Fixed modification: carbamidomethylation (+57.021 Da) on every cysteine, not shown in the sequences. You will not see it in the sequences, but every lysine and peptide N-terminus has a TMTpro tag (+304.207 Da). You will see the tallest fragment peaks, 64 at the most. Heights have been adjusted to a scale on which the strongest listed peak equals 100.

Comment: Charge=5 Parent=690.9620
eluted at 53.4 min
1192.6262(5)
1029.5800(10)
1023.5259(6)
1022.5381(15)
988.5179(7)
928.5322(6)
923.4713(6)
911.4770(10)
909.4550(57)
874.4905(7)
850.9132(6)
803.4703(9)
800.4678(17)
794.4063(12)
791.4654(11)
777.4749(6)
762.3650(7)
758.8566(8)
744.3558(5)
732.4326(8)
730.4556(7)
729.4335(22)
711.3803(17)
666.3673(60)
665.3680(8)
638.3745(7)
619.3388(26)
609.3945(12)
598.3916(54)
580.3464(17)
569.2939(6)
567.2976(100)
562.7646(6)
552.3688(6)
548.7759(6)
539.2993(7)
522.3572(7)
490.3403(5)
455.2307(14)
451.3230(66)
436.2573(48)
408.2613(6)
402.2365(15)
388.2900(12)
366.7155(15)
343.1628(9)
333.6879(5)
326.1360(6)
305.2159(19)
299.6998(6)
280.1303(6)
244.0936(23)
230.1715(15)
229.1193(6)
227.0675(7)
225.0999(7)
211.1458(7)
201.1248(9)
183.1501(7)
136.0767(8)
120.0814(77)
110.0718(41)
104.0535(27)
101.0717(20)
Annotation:
ion	m/z
y1 +K	451.3230
y2 +F	598.3916
y2^2	299.6998
y3 +M	729.4335
y4 +A	800.4678
y5 +Q	928.5322
y6 +T	1029.5800
b1 +M	436.2573
b2 +M	567.2976
b3 +V	666.3673
b5 +QD	909.4550
b6 +L	1022.5381
b15-H2O^2	988.5179
a1	408.2613
a2	539.2993
a3	638.3745
internal DL-CO	201.1248
internal HS	225.0999
internal DL	229.1193
internal QD	244.0936
internal VQD	343.1628
imm Q	101.0717
imm M	104.0535
imm H	110.0718
imm F	120.0814
imm Y	136.0767
cleaved tag	305.2159
Candidate peptides: {"MMVQDLITALDHSHPQHYTQAMFK": "very strong"}
Elemental formula: C141[13C]14H242N36[15N]4O42S3 | Monoisotopic mass: 3449.7544 Da | Precursor error: +5.6 ppm | Matched intensity: 68% | Cleavages seen: 11 of 23 | Protein's organism: Mus musculus | Neutral mass: 3449.774 Da

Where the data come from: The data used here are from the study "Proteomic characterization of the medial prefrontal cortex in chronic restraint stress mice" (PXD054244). Source organism: Mus musculus. The sample: material: medial prefrontal cortex. Proteolysis: trypsin. Measurements were performed with Orbitrap Fusion Lumos as the instrument.